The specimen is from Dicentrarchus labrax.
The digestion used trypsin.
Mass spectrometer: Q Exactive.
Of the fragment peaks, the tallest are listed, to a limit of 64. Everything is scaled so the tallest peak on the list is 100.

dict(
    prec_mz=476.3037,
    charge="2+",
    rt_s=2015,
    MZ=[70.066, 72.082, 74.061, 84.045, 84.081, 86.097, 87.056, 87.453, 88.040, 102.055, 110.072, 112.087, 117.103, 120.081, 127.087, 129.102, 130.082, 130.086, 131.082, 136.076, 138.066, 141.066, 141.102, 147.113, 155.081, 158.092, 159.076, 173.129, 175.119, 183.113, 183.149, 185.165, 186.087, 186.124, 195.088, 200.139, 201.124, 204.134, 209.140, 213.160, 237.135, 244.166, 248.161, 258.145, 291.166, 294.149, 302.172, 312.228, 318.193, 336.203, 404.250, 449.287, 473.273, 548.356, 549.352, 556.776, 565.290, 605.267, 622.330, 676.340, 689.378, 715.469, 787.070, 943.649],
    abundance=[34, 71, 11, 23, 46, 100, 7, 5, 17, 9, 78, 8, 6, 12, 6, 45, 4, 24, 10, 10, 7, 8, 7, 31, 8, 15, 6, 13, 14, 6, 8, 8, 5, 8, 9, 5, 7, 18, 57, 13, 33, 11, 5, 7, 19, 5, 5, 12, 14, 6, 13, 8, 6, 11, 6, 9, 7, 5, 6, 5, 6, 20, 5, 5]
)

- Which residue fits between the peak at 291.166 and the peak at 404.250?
  The two peaks differ by 113.084; this matches leucine or isoleucine (L/I), residue mass 113.084.

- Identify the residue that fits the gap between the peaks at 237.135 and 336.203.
  A gap of 99.068 fits valine (V), residue mass 99.068.

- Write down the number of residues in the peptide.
  Number of residues: 9.

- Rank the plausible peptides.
  HVVLVLSGK, 0.99

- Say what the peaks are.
  72.08: imm. V, 84.08: imm. K-NH3, 86.10: imm. L/I, 110.07: imm. H, 129.10: y(1)-H2O, 130.09: y(1)-NH3, 147.11: y(1), 173.13: internal LS-CO, 183.11: internal LS-H2O, 185.17: internal VL-CO, 186.12: y(2)-H2O, 201.12: internal LS, 204.13: y(2), 209.14: a(2), 213.16: internal VL, 237.14: b(2), 258.15: internal LSG, 291.17: y(3), 312.23: internal VVL, 318.19: b(3)-H2O, 336.20: b(3), 404.25: y(4), 449.29: b(4), 548.36: b(5), 715.47: y(7)

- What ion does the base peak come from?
  The signal at m/z 86.097 is annotated imm. L/I: the immonium ion of leucine or isoleucine.

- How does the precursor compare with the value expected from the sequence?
  Against the calculated m/z of 476.3029, the error is +1.6 ppm.

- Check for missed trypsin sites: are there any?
  None present.

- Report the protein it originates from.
  Cytosolic Fe-S cluster assembly factor nubp2 (NUBP2, E6ZGY1), residues 60 to 68.